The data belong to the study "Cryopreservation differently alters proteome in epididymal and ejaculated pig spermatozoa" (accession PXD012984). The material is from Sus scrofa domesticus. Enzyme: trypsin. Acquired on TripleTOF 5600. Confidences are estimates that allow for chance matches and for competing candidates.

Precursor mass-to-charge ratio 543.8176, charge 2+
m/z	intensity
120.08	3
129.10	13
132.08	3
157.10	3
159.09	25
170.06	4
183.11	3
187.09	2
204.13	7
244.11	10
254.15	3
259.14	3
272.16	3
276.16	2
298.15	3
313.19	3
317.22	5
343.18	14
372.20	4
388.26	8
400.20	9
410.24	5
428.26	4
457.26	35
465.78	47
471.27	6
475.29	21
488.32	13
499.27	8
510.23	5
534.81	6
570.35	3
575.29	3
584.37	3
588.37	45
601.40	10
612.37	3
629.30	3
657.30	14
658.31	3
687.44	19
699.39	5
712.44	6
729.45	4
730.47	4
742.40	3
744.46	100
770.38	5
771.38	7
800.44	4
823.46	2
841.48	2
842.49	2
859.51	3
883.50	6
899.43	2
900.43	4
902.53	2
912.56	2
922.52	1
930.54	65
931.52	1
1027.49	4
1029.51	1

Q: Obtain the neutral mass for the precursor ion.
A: 1085.621 Da, from (m/z − 1.00728) × 2.

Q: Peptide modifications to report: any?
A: None to report.

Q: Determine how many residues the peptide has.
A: 11 residues long.

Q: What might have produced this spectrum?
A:
1) GVWGVLSALGK: 99%

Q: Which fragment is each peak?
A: 204.13 (y2), 317.22 (y3), 388.26 (y4), 475.29 (y5), 588.37 (y6), 687.44 (y7), 744.46 (y8), 930.54 (y9), 465.78 (y9 2+), 157.10 (b2), 343.18 (b3), 400.20 (b4), 499.27 (b5), 699.39 (b7), 883.50 (b9), 457.26 (y9-NH3 2+), 922.52 (b10-H2O), 129.10 (a2), 471.27 (a5), 534.81 (parent-H2O 2+), 244.11 (int WG), 159.09 (imm W)

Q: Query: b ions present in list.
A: b2, b3, b4, b5, b7 and b9.

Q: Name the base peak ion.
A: Ion y8 is the peak at m/z 744.46: the last 8 residues (GVLSALGK), charge 1+.

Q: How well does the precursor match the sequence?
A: Calculated m/z 543.8189 implies an error of -2.5 ppm.